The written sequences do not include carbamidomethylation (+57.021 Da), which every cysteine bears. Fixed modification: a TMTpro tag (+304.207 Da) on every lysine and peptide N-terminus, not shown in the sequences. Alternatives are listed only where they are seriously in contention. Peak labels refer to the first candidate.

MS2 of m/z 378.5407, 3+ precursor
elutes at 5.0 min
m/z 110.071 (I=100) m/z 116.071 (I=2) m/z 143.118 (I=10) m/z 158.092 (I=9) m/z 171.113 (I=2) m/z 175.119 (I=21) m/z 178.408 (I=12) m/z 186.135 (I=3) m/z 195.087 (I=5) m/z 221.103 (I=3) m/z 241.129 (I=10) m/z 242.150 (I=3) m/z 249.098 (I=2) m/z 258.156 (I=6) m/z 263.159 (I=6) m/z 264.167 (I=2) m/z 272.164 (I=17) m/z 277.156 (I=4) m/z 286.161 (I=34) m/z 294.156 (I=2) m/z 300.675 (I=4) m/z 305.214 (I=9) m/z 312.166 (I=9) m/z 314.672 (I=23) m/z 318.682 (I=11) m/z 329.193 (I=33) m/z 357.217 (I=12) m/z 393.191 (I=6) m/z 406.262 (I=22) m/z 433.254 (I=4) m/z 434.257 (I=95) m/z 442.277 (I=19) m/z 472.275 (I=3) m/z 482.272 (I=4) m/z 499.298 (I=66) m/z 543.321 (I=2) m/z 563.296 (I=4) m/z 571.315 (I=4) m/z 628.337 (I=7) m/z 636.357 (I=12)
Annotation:
110.07 Imm-H
434.26 b1
499.30 y5-CH4SO
286.16 b2^2
329.19 y3-CH4SO
314.67 b3^2
406.26 a1
175.12 y1
442.28 y4-CH4SO
636.36 y6-CH4SO
143.12 int(GI-CO)
158.09 y1-NH3
305.21 cleaved tag
628.34 b3
393.19 y3
258.16 y2-CH4SO
195.09 int(HG)
563.30 y5
571.32 b2
277.16 b2-H2O^2
242.15 int(GIA)
543.32 a2
171.11 int(GI)
Possible peptides:
1. EHGIAM[Oxidation]R: 98%
Modifications: oxidation on M6
Mass error: +1.7 ppm
Bond coverage: 5 of 6
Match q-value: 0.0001
Organism: Homo sapiens
Measured neutral mass: 1132.600 Da
Order not fixed by the main ion series: A5-M6

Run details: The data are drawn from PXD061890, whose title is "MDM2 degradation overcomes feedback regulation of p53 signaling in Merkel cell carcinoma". The origin of the sample is Homo sapiens. Proteolysis was carried out with trypsin. Acquired on Orbitrap Fusion Lumos with HCD.